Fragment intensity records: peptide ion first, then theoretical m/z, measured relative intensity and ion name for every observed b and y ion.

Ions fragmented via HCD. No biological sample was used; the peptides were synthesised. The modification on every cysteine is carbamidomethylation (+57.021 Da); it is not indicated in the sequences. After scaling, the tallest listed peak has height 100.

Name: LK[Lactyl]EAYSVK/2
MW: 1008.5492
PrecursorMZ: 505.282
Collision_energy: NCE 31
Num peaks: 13
147.113 100 y1+
246.181 8 y2+
314.207 41 b2+
333.213 12 y3+
443.250 14 b3+
448.740 19 y7++
496.277 22 y4+
514.287 13 b4+
567.314 12 y5+
677.350 5 b5+
696.356 67 y6+
863.451 1 b7+
896.472 32 y7+

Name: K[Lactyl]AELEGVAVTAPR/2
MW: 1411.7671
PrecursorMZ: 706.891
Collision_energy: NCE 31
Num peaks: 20
175.119 81 y1+
272.160 79 b2+
343.209 7 y3+
357.219 4 y7++
401.203 100 b3+
444.257 26 y4+
485.266 4 b9++
514.287 3 b4+
543.325 8 y5+
614.362 35 y6+
643.330 5 b5+
700.351 2 b6+
770.452 64 y8+
799.420 3 b7+
899.495 48 y9+
969.525 4 b9+
1012.579 21 y10+
1141.610 35 b11+
1141.621 35 y11+
1212.658 20 y12+

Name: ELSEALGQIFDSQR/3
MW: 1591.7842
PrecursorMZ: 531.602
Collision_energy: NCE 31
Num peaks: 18
175.119 23 y1+
303.178 7 y2+
326.656 8 y5++
390.210 34 y3+
447.227 3 y7++
459.209 1 b4+
505.237 45 y4+
530.246 15 b5+
567.799 1 y10++
643.330 5 b6+
652.305 100 y5+
700.351 10 b7+
765.389 29 y6+
828.410 2 b8+
893.448 1 y7+
941.494 2 b9+
950.469 23 y8+
1063.553 1 y9+

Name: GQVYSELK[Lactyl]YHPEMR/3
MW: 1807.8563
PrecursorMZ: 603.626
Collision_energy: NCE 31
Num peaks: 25
175.119 7 y1+
186.087 100 b2+
266.631 1 y4++
285.156 15 b3+
306.159 16 y2+
335.160 2 y5++
416.692 2 y6++
435.202 2 y3+
516.750 9 y7++
532.255 42 y4+
535.251 1 b5+
573.292 13 y8++
637.814 3 y9++
639.312 1 b10++
669.314 27 y5+
681.330 23 y10++
762.861 21 y11++
812.395 10 y12++
817.880 1 b13++
832.377 28 y6+
1032.493 14 y7+
1145.577 6 y8+
1274.620 3 y9+
1361.652 4 y10+
1524.715 1 y11+